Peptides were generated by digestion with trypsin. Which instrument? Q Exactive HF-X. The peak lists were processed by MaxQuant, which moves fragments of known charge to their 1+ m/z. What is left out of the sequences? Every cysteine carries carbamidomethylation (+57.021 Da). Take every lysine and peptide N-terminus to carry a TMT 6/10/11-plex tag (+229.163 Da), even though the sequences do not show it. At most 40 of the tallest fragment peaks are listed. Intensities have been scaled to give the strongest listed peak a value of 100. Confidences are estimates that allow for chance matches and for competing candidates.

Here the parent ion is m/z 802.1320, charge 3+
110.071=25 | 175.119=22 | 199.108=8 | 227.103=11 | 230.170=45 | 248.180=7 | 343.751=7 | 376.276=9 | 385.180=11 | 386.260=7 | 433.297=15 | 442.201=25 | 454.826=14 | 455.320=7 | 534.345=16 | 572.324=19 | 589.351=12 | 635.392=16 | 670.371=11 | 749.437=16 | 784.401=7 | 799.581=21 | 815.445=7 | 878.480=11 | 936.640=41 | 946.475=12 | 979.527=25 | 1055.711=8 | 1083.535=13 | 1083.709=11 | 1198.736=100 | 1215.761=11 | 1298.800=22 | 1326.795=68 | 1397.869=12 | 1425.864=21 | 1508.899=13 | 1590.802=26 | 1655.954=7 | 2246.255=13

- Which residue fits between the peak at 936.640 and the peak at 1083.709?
  Between the peaks lies a gap of 147.069, matching phenylalanine (F), for which the residue mass is 147.068.

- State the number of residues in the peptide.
  15 residues long.

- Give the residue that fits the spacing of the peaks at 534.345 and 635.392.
  Observed difference: 101.047. Matching residue: threonine (T). Residue mass: 101.048.

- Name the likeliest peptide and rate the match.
  KVLHFDQVTENTTGK
Reliability: 99%

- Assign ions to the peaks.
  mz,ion
110.071,imm(H)
230.170,whole tag
343.751,b2++
376.276,y1
433.297,y2
534.345,y3
635.392,y4
749.437,y5
799.581,b3
878.480,y6
936.640,b4
979.527,y7
1055.711,a5
1083.709,b5
1198.736,b6
1298.800,a7
1326.795,b7
1397.869,a8
1425.864,b8
1508.899,b9-H2O
1655.954,b10

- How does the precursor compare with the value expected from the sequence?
  Theory gives m/z 802.1316; the error is then +0.5 ppm.

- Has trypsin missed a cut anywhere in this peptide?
  The chain stayed uncut after K1, which makes 1.

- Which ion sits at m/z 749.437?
  Ion: y5. m/z: 749.437. Corresponds to the last 5 residues (NTTGK), charge 1+.

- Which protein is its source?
  Serpin B3 (SERPINB3, P29508), residues 55 to 69.